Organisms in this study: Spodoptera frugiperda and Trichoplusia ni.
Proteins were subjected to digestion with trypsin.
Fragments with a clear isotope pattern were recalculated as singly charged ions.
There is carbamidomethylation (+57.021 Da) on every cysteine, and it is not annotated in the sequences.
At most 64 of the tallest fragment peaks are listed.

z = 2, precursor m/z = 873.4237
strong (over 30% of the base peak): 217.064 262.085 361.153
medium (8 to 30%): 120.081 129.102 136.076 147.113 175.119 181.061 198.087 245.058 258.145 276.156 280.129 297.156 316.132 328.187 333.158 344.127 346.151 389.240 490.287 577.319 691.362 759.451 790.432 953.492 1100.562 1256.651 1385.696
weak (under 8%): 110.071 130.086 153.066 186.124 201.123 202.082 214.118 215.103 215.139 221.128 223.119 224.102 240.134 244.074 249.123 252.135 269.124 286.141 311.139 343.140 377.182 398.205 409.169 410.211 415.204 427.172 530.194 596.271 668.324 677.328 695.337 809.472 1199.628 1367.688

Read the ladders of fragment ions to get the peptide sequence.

Neutral mass 1744.833 Da (precursor m/z 873.4237, 2+).

Here is the y series, read from the C-terminus and starting from water plus a proton (19.018):
y1 147.113: +128.095 = K
y2 276.156: +129.043 = E
y3 389.240: +113.084 = L/I
y4 490.287: +101.047 = T
y5 577.319: +87.032 = S
y6 691.362: +114.043 = N
y7 790.432: +99.070 = V
y8 953.492: +163.060 = Y
y9 1100.562: +147.070 = F
y10 1199.628: +99.066 = V
y11 1256.651: +57.023 = G
y12 1385.696: +129.045 = E
Difference between MH+ and the last y ion: 360.14 = an unassigned stretch

The b series goes from the N-terminus, and its starting value is a proton (1.007):
b2 262.085: +261.078 = a gap that fits C(+57.02) + T, or M(+15.99) + N (order open)
b3 361.153: +99.068 = V

These singly charged ions give only part of the sequence: <261.078>VEGVFYVNSTLEK. Leu and Ile weigh the same, so both are written L.

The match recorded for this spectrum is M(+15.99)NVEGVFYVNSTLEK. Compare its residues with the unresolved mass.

- M(+15.99)N: calculated 261.078, observed 261.078
The peptide's calculated mass is 1744.834 Da.

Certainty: 99%
Labelled peaks:
120.08	Imm-F
129.10	y1-H2O
130.09	y1-NH3
136.08	Imm-Y
147.11	y1
186.12	int(NV-CO)
198.09	b2-CH4SO
202.08	int(NS)
214.12	int(NV)
215.14	int(TL)
244.07	b2-H2O
245.06	b2-NH3
258.15	y2-H2O
262.09	b2
276.16	y2
286.14	int(VEG)
297.16	b3-CH4SO
311.14	int(FY)
333.16	a3
343.14	b3-H2O
344.13	b3-NH3
361.15	b3
377.18	int(YVN)
389.24	y3
410.21	int(VFY)
490.29	y4
530.19	b5-NH3
577.32	y5
691.36	y6
790.43	y7
953.49	y8
1100.56	y9
1199.63	y10
1256.65	y11
1367.69	y12-H2O
1385.70	y12